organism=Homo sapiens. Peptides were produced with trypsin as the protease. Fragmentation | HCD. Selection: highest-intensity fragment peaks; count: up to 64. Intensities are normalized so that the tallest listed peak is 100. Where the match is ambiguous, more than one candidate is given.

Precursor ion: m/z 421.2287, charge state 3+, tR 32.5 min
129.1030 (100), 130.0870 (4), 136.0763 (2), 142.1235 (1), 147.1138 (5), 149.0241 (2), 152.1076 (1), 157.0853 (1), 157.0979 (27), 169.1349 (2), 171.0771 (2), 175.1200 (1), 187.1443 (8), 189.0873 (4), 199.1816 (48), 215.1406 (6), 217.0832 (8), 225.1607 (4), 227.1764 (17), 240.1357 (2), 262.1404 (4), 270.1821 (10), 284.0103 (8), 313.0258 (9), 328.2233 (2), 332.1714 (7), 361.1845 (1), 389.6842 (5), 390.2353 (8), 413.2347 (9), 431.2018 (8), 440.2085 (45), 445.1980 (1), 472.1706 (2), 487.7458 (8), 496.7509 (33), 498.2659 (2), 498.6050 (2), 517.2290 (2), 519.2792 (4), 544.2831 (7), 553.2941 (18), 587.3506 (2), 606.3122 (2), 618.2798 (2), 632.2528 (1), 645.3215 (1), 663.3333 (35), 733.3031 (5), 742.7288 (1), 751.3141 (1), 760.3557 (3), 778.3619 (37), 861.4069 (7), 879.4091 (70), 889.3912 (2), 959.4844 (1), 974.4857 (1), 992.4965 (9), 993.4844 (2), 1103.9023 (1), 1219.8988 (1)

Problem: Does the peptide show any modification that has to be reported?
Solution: Negative.

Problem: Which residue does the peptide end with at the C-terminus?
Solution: Lysine, K.

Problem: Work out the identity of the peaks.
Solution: y1+ 147.1138, y2+ 262.1404, y3+ 390.2353, y4+ 519.2792, y5+ 606.3122, y6+ 663.3333, y6++ 332.1714, y7+ 778.3619, y7++ 389.6842, y8+ 879.4091, y8++ 440.2085, y9+ 992.4965, y9++ 496.7509, y10++ 553.2941, b2+ 157.0979, b3+ 270.1821, y1-NH3+ 130.0870, y6-H2O+ 645.3215, y7-H2O+ 760.3557, y8-H2O+ 861.4069, y8-H2O++ 431.2018, y9-H2O+ 974.4857, y9-H2O++ 487.7458, y10-H2O++ 544.2831, a2+ 129.1030, internal LT-CO 187.1443, internal TD-CO 189.0873, internal LL-CO 199.1816, internal LT 215.1406, internal TD 217.0832, internal LL 227.1764, internal LLT 328.2233

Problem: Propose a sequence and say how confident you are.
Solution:
- GVLLTDGSEKDK	0.99

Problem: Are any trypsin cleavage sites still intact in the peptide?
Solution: The enzyme failed to cut after K10, giving a count of 1.

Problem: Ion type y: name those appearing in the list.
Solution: y1, y2, y3, y4, y5, y6, y7, y8, y9 and y10.

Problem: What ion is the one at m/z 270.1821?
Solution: The peak at m/z 270.1821 comes from b3+, that is, the first 3 residues (GVL), charge 1+.